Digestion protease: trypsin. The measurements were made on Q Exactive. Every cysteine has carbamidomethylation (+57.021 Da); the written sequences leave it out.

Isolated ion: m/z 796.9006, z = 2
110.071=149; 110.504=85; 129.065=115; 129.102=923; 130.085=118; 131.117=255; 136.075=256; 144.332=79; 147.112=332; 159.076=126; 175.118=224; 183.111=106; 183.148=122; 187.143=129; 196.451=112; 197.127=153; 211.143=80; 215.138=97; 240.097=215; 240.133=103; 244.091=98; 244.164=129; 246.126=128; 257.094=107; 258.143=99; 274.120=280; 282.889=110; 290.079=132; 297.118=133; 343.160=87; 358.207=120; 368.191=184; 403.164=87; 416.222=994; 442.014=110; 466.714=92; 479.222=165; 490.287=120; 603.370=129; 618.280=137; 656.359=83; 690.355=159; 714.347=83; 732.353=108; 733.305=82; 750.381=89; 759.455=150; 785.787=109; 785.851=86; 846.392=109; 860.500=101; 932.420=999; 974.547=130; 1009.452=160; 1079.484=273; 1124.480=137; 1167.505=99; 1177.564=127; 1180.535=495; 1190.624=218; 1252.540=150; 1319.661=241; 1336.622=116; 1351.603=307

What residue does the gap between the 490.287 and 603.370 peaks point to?
The two peaks differ by 113.083; this matches leucine or isoleucine (L/I), residue mass 113.084.

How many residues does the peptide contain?
Number of residues: 14.

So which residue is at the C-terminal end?
Lysine (K).

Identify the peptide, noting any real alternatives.
LCESENTGVIETIK
Estimated confidence: 90%

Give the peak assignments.
129.102 [y1-18], 130.085 [y1-17], 147.112 [y1], 246.126 [a2], 274.120 [b2], 403.164 [b3], 490.287 [y4], 603.370 [y5], 759.455 [y7], 860.500 [y8], 974.547 [y9], 1190.624 [y11], 1319.661 [y12]
Probable second peptide in the scan: EQGVTFPSGEMQQR/2 at m/z 797.37, with 175.118 [y1], 846.392 [b8], 932.420 [y8], 1079.484 [y9], 1180.535 [y10], 1336.622 [y12]